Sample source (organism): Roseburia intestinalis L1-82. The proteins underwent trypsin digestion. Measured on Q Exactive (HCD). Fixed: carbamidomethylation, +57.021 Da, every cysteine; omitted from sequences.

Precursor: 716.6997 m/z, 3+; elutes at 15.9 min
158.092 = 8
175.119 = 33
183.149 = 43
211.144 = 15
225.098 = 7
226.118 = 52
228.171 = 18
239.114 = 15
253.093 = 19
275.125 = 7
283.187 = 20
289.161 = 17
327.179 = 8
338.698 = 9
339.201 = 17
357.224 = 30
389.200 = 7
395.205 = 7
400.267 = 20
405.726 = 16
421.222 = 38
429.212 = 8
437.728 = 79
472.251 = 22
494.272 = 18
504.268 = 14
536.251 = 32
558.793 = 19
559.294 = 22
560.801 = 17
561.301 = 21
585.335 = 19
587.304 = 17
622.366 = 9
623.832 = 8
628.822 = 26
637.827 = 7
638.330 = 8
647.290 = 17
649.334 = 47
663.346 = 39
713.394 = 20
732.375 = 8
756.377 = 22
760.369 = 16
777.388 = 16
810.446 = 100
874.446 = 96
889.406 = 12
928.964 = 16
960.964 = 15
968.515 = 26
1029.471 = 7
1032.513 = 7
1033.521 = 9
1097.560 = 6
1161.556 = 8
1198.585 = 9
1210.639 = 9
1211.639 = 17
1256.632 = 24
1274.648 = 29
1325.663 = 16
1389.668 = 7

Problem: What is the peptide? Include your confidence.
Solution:
1. KVVASHHDLEGTPQIDVM[Oxidation]R [0.99]

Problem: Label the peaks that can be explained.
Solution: 175.119 [y1], 421.222 [y3], 536.251 [y4], 649.334 [y5], 777.388 [y6], 389.200 [y6++], 1032.513 [y9], 1161.556 [y10], 1389.668 [y12], 960.964 [y17++], 228.171 [b2], 622.366 [b6], 874.446 [b8], 437.728 [b8++], 494.272 [b9++], 558.793 [b10++], 587.304 [b11++], 1274.648 [b12], 637.827 [b12++], 158.092 [y1-NH3], 357.224 [y3-CH4SO], 472.251 [y4-CH4SO], 585.335 [y5-CH4SO], 713.394 [y6-CH4SO], 760.369 [y6-NH3], 810.446 [y7-CH4SO], 968.515 [y9-CH4SO], 1097.560 [y10-CH4SO], 1210.639 [y11-CH4SO], 1325.663 [y12-CH4SO], 928.964 [y17-CH4SO++], 211.144 [b2-NH3], 429.212 [b8-NH3++], 1256.632 [b12-H2O], 628.822 [b12-H2O++], 225.098 [internal SH], 226.118 [internal PQ], 253.093 [internal HD], 275.125 [internal HH], 339.201 [internal PQI], 395.205 [internal VASH], 559.294 [b10++ isotope], 638.330 [b12++ isotope], 1033.521 [y9 isotope]

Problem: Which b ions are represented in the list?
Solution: b2, b6, b8, b9, b10, b11 and b12.

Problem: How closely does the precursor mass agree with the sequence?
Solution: The m/z should be 716.7004 in theory, so the error is -1.0 ppm.

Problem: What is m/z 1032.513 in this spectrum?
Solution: Ion: y9. m/z: 1032.513. Corresponds to the last 9 residues (GTPQIDVMR), charge 1+.